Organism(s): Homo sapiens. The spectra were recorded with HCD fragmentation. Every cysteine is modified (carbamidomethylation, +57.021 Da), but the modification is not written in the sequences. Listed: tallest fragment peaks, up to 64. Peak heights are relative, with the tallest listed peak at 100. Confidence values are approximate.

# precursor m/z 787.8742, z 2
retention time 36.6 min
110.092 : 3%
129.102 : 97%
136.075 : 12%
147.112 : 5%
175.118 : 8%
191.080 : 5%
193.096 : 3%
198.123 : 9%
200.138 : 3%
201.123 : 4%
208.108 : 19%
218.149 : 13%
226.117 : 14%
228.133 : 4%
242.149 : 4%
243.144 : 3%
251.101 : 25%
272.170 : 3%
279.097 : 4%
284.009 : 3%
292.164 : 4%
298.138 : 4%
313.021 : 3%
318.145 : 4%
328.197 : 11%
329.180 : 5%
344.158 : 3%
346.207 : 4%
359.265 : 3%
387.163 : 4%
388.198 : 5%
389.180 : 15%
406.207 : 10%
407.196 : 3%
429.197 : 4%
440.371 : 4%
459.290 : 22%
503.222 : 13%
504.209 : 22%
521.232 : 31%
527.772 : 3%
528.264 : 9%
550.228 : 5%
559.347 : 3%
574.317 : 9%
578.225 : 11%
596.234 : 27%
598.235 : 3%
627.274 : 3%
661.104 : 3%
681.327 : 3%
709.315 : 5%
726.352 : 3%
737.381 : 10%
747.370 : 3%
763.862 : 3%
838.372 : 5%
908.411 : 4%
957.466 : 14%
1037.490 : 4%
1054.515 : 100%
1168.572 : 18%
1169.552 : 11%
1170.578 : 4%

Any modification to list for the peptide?
No, there is none to report.

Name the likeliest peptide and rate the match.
{"DYKNPGYYDIQAK": "99%"}

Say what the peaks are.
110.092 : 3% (?)
129.102 : 97% (y1-H2O)
136.075 : 12% (immonium Y)
147.112 : 5% (y1)
175.118 : 8% (?)
191.080 : 5% (?)
193.096 : 3% (?)
198.123 : 9% (?)
200.138 : 3% (y2-H2O)
201.123 : 4% (y2-NH3)
208.108 : 19% (?)
218.149 : 13% (y2)
226.117 : 14% (?)
228.133 : 4% (?)
242.149 : 4% (internal IQ)
243.144 : 3% (internal KN)
251.101 : 25% (a2)
272.170 : 3% (?)
279.097 : 4% (b2)
284.009 : 3% (?)
292.164 : 4% (internal YK)
298.138 : 4% (?)
313.021 : 3% (?)
318.145 : 4% (internal PGY)
328.197 : 11% (y3-H2O)
329.180 : 5% (y3-NH3)
344.158 : 3% (?)
346.207 : 4% (y3)
359.265 : 3% (?)
387.163 : 4% (?)
388.198 : 5% (?)
389.180 : 15% (b3-H2O)
406.207 : 10% (internal YKN)
407.196 : 3% (b3)
429.197 : 4% (?)
440.371 : 4% (?)
459.290 : 22% (y4)
503.222 : 13% (b4-H2O)
504.209 : 22% (b4-NH3)
521.232 : 31% (b4)
527.772 : 3% (?)
528.264 : 9% (?)
550.228 : 5% (b9-NH3^2+)
559.347 : 3% (?)
574.317 : 9% (y5)
578.225 : 11% (?)
596.234 : 27% (internal PGYYD)
598.235 : 3% (?)
627.274 : 3% (?)
661.104 : 3% (?)
681.327 : 3% (?)
709.315 : 5% (internal PGYYDI)
726.352 : 3% (?)
737.381 : 10% (y6)
747.370 : 3% (?)
763.862 : 3% (?)
838.372 : 5% (b7)
908.411 : 4% (?)
957.466 : 14% (y8)
1037.490 : 4% (y9-NH3)
1054.515 : 100% (y9)
1168.572 : 18% (y10)
1169.552 : 11% (?)
1170.578 : 4% (?)

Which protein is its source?
Intelectin-1 (ITLN1, Q8WWA0), residues 133 to 145; number of other genes with the same peptide: 1.

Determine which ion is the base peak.
The identity of the m/z 1054.515 peak is y9: the last 9 residues (PGYYDIQAK), charge 1+.

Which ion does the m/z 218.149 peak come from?
mz=218.149; ion=y2; description=the last 2 residues (AK), charge 1+

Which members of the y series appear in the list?
y1, y2, y3, y4, y5, y6, y8, y9 and y10.